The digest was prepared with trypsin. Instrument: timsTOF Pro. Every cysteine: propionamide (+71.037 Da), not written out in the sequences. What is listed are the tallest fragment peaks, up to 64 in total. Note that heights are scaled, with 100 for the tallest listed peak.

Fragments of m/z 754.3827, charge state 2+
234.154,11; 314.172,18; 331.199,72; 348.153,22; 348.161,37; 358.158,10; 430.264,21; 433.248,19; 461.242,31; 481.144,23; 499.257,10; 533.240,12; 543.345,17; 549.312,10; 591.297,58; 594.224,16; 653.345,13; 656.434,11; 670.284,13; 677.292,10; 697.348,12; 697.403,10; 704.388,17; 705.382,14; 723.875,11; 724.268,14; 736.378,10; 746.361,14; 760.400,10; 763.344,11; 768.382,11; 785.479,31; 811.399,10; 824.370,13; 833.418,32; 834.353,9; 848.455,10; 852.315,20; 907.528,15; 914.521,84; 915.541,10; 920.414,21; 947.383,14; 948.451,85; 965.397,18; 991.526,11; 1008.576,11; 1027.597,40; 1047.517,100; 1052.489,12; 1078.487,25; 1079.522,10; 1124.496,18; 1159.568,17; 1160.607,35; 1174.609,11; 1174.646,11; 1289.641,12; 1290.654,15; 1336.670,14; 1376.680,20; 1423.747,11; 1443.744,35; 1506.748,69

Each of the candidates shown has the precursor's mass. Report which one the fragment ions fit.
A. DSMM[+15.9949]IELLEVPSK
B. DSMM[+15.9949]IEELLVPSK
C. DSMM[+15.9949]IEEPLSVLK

Chosen: B (DSMM[+15.9949]IEELLVPSK).

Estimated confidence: 98%
Assigned peaks: 314.172 [y3-NH3], 331.199 [y3], 430.264 [y4], 481.144 [b4], 543.345 [y5], 594.224 [b5], 653.345 [y11(2+)], 656.434 [y6], 785.479 [y7], 852.315 [b7], 914.521 [y8], 947.383 [b8-H2O], 965.397 [b8], 1027.597 [y9], 1078.487 [b9], 1174.646 [y10]